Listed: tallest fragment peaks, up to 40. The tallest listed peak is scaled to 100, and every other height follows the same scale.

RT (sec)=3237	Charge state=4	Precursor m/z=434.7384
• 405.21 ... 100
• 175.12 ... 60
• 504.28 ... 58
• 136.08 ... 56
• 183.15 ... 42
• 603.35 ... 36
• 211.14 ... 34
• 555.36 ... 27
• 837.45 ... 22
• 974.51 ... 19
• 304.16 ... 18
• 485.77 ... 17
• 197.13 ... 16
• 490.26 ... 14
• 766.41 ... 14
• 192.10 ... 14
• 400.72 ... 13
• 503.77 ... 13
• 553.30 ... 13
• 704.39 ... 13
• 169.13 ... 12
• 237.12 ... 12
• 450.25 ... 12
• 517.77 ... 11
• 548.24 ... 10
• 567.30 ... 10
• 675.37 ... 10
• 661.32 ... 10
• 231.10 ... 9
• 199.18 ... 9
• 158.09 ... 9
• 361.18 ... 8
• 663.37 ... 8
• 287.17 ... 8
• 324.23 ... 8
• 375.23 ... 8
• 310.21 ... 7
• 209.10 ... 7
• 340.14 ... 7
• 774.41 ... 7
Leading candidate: VPLIAMHHAYVVTER
Estimated confidence: 99%
PTMs: none; Elemental formula: C79H126N22O20S; Error: +0.3 ppm; Bond coverage: 10 of 14; Protein match: Sarcosine dehydrogenase, mitochondrial (sardh, A0A8C4NZ72); Protein positions: 283-297; Measured neutral mass: 1734.924 Da
Annotated peaks:
Y immonium: 136.08
y1-17: 158.09
a2: 169.13
y1: 175.12
int PL-28: 183.15
b2: 197.13
int HA: 209.10
int PL: 211.14
int TE: 231.10
y2: 304.16
b3: 310.21
int PLI: 324.23
int AMH: 340.14
y3: 405.21
b8^2: 450.25
b9^2: 485.77
y4: 504.28
b10^2: 567.30
y5: 603.35
int PLIAMH: 663.37
y6: 766.41
y7: 837.45
y8: 974.51

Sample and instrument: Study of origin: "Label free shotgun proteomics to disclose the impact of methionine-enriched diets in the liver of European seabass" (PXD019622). Species sampled: Dicentrarchus labrax. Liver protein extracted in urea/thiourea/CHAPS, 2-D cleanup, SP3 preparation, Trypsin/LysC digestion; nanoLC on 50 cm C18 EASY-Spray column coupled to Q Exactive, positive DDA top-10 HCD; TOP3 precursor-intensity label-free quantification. Sample conditions: material: liver; time: 85 days of feeding. Peptides were produced with trypsin as the protease. The mass spectrometer used for acquisition was Q Exactive.